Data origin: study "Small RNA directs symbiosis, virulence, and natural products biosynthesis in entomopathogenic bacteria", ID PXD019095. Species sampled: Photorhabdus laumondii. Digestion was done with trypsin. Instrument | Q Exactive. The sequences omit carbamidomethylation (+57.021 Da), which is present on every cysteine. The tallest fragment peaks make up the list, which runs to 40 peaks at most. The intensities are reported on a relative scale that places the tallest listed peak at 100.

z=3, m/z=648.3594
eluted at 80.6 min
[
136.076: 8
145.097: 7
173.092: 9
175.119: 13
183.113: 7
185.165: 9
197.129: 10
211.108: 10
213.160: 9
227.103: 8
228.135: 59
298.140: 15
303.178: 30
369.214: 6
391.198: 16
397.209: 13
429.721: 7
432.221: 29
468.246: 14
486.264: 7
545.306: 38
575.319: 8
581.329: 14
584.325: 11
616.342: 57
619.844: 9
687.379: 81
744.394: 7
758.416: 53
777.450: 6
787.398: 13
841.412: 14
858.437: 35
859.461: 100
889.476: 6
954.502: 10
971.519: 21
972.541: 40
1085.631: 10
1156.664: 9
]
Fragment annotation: 136.076 is imm(Y), 145.097 is int TA-CO, 173.092 is int TA, 175.119 is y1, 211.108 is b2-NH3, 227.103 is int PE, 228.135 is b2, 298.140 is int PEA, 303.178 is y3, 391.198 is b3, 397.209 is int PEAV, 432.221 is y4, 468.246 is int PEAVA, 545.306 is y5, 581.329 is int PEAVAI, 616.342 is y6, 687.379 is y7, 758.416 is y8, 787.398 is b7, 841.412 is b8-NH3, 858.437 is b8, 859.461 is y9, 954.502 is b9-NH3, 971.519 is b9, 972.541 is y10, 1085.631 is y11, 1156.664 is y12
ID: LNYPEAVAIITAAALEGAR (confidence 0.99)
Elemental formula: C87H143N23O27
Mass error: +2.1 ppm
Bond coverage: 13 of 18
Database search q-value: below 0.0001
From protein: Urease subunit gamma (ureA, Q7N4Y9)
Protein positions: 30-48
Organism: Photorhabdus laumondii
Neutral mass: 1942.056 Da
Residues the ladder does not order: L1-N2, P4-V7, G17-A18